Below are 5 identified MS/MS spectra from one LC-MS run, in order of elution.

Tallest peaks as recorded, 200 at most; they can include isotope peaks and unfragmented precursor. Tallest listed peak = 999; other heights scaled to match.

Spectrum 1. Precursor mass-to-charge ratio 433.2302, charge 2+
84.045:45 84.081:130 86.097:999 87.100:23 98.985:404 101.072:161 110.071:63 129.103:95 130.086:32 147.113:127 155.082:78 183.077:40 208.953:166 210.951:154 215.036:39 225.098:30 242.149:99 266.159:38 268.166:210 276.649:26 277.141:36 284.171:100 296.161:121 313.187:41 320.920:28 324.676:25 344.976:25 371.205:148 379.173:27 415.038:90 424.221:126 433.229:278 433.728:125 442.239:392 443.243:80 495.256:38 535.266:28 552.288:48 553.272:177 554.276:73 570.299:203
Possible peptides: {"(pyro)-QAIQASHK": 0.99}
Marked peaks: 147.113 y1, 284.171 y2, 371.205 y3, 442.239 y4, 570.299 y5, 183.077 b2, 296.161 b3, 424.221 b4, 495.256 b5, 129.103 y1-H2O, 130.086 y1-NH3, 266.159 y2-H2O, 552.288 y5-H2O, 553.272 y5-NH3, 276.649 y5-H2O++, 277.141 y5-NH3++, 84.045 a1, 155.082 a2, 268.166 a3, 433.229 precursor++, 225.098 int(SH), 242.149 int(IQ), 313.187 int(AIQ), 84.081 K-NH3 immonium, 86.097 L/I immonium, 101.072 Q immonium, 110.071 H immonium, 87.100 L/I immonium isotope, 433.728 precursor++ isotope, 443.243 y4 isotope, 554.276 y5-NH3 isotope

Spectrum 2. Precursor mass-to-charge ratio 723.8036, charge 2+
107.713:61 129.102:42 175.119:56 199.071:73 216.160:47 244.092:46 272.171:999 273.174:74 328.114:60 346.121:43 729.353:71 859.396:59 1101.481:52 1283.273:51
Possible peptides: {"DTEDQEDQVDPR": 0.90}
Marked peaks: 175.119 y1, 272.171 y2, 729.353 y6, 1101.481 y9, 346.121 b3, 199.071 b2-H2O, 328.114 b3-H2O, 244.092 int(DQ), 273.174 y2 isotope

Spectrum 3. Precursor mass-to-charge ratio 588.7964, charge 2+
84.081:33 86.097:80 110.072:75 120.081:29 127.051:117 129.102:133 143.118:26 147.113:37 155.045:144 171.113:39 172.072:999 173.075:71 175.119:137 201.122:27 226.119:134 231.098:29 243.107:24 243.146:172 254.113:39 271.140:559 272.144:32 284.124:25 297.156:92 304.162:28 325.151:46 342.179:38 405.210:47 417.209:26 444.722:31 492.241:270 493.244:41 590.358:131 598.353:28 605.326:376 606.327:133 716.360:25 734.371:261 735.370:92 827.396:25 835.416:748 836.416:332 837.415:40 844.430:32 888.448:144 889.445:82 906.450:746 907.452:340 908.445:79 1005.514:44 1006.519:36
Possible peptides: {"GNVATEISTER": 0.99}
Marked peaks: 175.119 y1, 304.162 y2, 405.210 y3, 492.241 y4, 605.326 y5, 734.371 y6, 835.416 y7, 906.450 y8, 1005.514 y9, 172.072 b2, 271.140 b3, 342.179 b4, 716.360 y6-H2O, 888.448 y8-H2O, 444.722 y8-H2O++, 155.045 b2-NH3, 254.113 b3-NH3, 325.151 b4-NH3, 243.146 a3, 143.118 int(VA-CO), 171.113 int(VA), 201.122 int(IS), 231.098 int(TE), 86.097 L/I immonium, 173.075 b2 isotope, 272.144 b3 isotope, 493.244 y4 isotope, 606.327 y5 isotope, 735.370 y6 isotope, 836.416 y7 isotope, 837.415 y7 2nd isotope, 889.445 y8-H2O isotope, 907.452 y8 isotope, 1006.519 y9 isotope

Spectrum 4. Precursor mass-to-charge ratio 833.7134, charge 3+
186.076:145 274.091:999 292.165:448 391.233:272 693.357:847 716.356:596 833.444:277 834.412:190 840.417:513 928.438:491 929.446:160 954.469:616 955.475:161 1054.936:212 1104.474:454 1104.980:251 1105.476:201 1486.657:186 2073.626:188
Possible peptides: {"YKVDYESQSTDTQNFSSESKR": 0.90}
Marked peaks: 693.357 y6, 840.417 y7, 954.469 y8, 1486.657 y13, 1054.936 y18++, 1104.474 y19++, 292.165 b2, 391.233 b3, 955.475 y8 isotope, 1104.980 y19++ isotope, 1105.476 y19++ 2nd isotope

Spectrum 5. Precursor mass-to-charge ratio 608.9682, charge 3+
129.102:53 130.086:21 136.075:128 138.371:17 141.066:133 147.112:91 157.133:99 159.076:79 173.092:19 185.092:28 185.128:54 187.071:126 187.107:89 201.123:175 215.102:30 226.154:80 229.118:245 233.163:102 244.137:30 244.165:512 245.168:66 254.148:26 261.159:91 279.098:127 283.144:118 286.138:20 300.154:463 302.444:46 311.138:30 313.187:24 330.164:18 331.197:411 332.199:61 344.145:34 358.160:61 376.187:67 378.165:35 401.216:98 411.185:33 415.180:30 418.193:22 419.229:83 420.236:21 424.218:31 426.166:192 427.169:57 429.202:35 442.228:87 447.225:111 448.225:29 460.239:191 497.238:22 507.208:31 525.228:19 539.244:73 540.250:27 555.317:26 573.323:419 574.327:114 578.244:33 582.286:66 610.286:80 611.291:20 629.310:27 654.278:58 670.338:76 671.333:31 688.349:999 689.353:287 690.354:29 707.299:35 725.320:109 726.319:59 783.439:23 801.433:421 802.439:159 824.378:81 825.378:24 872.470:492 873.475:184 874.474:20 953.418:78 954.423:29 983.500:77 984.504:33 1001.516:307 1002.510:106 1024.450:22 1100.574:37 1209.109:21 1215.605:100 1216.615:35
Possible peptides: {"ADLFYDVEALDLESPK": 0.99}
Marked peaks: 147.112 y1, 244.165 y2, 331.197 y3, 460.239 y4, 573.323 y5, 688.349 y6, 801.433 y7, 401.216 y7++, 872.470 y8, 1001.516 y9, 1100.574 y10, 1215.605 y11, 187.071 b2, 300.154 b3, 447.225 b4, 725.320 b6, 824.378 b7, 953.418 b8, 1024.450 b9, 129.102 y1-H2O, 130.086 y1-NH3, 226.154 y2-H2O, 313.187 y3-H2O, 442.228 y4-H2O, 555.317 y5-H2O, 670.338 y6-H2O, 983.500 y9-H2O, 707.299 b6-H2O, 159.076 a2, 419.229 a4, 157.133 int(AL-CO), 185.092 int(SP), 185.128 int(AL), 187.107 int(DV-CO), 201.123 int(DL-CO), 215.102 int(DV), 229.118 int(DL), 233.163 int(LF-CO), 261.159 int(LF), 279.098 int(YD), 283.144 int(FY-CO), 311.138 int(FY), 330.164 int(LES), 344.145 int(DVE), 358.160 int(DLE), 376.187 int(DLF), 378.165 int(YDV), 415.180 int(DVEA), 424.218 int(LFY), 426.166 int(FYD), 507.208 int(YDVE), 136.075 Y immonium, 245.168 y2 isotope, 332.199 y3 isotope, 420.236 a4 isotope, 427.169 int(FYD) isotope, 448.225 b4 isotope, 574.327 y5 isotope, 689.353 y6 isotope, 690.354 y6 2nd isotope, 726.319 b6 isotope, 802.439 y7 isotope, 825.378 b7 isotope, 873.475 y8 isotope, 874.474 y8 2nd isotope, 954.423 b8 isotope, 984.504 y9-H2O isotope, 1216.615 y11 isotope

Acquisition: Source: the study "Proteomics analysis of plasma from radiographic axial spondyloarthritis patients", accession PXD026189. In terms of species, the sample is from Homo sapiens. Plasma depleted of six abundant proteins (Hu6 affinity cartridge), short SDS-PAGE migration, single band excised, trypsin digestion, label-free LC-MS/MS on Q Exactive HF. Conditions of this sample: material: depleted plasma; treatment: adalimumab; clinical group: axial spondyloarthritis, non-responder. Digestion: trypsin. MS used: Q Exactive HF.